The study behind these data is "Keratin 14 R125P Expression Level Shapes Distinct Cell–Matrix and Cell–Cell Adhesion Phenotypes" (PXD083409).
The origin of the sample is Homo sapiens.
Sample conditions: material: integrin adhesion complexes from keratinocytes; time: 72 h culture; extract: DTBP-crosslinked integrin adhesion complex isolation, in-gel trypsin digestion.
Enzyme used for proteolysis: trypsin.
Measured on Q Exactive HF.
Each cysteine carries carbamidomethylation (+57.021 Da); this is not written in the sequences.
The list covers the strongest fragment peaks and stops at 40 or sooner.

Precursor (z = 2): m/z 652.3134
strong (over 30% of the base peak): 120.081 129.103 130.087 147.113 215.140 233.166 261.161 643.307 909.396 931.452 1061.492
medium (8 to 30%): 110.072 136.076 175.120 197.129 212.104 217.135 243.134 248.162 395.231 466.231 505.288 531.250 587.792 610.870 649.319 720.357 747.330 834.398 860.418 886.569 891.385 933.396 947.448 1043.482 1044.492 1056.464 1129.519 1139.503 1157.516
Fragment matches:
  147.113 y1
  248.162 y2
  395.231 y3
  747.330 y6
  860.418 y7
  947.448 y8
  1061.492 y9
  531.250 y9++
  587.792 y10++
  243.134 b2
  909.396 b8
  1056.464 b9
  1157.516 b10
  129.103 y1-H2O
  130.087 y1-NH3
  1043.482 y9-H2O
  891.385 b8-H2O
  1139.503 b10-H2O
  215.140 a2
  1129.519 a10
  643.307 prec-H2O++
  120.081 F immonium
Best hit: EINSLQSDFTK, carrying a sodium ion in place of a proton (+21.982 Da) at an undetermined site
Estimated confidence: strong, 90%
From protein: Laminin subunit alpha-3 (LAMA3, Q16787); Residues: 2072-2082; Protein's organism: Homo sapiens; Measured neutral mass: 1302.612 Da